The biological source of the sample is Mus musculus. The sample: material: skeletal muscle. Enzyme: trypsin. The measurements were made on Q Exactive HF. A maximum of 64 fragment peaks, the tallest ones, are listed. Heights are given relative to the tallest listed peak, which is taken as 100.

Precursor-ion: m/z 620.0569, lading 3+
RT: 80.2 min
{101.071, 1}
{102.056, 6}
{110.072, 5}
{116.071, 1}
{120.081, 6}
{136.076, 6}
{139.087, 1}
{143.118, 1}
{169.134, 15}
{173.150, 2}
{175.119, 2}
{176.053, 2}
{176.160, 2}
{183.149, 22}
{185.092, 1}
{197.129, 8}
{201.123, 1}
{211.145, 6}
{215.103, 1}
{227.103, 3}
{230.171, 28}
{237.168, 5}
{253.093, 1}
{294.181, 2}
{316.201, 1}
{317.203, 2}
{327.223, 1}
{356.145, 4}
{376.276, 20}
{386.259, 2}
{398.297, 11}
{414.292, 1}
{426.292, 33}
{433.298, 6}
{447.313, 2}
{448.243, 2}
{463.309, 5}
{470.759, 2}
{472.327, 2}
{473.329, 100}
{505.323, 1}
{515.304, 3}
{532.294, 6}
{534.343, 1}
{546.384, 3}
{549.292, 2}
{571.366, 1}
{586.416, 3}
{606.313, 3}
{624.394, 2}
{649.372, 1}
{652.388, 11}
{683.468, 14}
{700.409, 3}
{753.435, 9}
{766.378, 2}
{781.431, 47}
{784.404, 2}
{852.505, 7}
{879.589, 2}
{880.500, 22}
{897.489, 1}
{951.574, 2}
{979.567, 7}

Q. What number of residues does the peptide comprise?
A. 13 residues long.

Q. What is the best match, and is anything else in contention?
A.
  (+229.16)-PVPEEVVPVPIPK(+229.16) (99%)

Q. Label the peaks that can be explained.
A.
immonium E 102.056
int VP-CO 169.134
int PI-CO 183.149
int VP 197.129
int PI 211.145
int PE 227.103
whole tag 230.171
y2++ 237.168
int PVP 294.181
b1 327.223
int PEE 356.145
y1 376.276
a2 398.297
b2 426.292
y2 473.329
y3 586.416
a4 624.394
b4 652.388
y4 683.468
a5 753.435
b5 781.431
a6 852.505
y6 879.589
b6 880.500
a7 951.574
b7 979.567

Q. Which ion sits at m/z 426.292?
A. That's b2 at m/z 426.292, in other words the first 2 residues (PV), charge 1+.

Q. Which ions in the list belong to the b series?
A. b1, b2, b4, b5, b6 and b7.